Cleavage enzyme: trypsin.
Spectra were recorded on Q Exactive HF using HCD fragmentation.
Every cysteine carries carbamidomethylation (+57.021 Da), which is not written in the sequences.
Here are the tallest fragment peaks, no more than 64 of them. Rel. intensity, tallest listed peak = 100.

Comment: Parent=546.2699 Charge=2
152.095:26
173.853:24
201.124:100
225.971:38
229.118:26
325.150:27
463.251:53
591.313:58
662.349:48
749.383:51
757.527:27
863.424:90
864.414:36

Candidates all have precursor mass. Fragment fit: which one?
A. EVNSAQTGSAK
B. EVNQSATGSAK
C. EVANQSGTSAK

A - EVNSAQTGSAK.

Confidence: very high
Ion assignments: a2 at 201.124, b2 at 229.118, b3-H2O at 325.150, y5 at 463.251, y6 at 591.313, y7 at 662.349, y8 at 749.383, y9 at 863.424